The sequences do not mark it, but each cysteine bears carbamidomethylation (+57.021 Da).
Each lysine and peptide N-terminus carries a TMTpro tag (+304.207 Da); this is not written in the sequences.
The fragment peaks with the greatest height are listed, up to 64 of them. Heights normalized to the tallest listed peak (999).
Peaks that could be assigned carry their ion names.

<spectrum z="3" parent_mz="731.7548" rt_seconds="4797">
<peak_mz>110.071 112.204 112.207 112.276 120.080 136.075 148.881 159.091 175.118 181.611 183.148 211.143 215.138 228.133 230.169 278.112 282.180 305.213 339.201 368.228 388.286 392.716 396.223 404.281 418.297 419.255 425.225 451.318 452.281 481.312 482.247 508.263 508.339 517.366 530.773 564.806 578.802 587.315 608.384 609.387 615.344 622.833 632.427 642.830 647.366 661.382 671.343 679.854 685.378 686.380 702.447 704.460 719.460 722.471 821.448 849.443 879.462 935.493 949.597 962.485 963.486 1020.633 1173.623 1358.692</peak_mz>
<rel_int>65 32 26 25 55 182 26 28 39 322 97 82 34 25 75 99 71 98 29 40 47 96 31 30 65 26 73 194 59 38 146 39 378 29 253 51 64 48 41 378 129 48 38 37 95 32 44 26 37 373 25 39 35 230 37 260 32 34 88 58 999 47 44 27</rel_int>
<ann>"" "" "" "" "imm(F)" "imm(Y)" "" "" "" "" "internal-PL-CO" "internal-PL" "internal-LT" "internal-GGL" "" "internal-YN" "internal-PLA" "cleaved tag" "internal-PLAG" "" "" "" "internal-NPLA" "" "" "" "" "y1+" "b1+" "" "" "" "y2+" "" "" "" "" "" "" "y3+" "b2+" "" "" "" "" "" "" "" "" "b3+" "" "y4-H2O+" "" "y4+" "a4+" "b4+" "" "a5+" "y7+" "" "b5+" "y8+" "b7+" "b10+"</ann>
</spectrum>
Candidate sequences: {"FYAYNPLAGGLLTGK": "99%"}
Mods: only the fixed ones; Measured neutral mass: 2192.243 Da; Residues whose order the peaks leave open: P6-L7

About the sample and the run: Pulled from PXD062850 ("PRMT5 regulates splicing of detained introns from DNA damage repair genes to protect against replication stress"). Material from Homo sapiens was analysed. The sample: material: Merkel cell carcinoma cells. Digestion enzyme: trypsin. Peptides were fragmented with HCD and the spectra were recorded on Orbitrap Eclipse.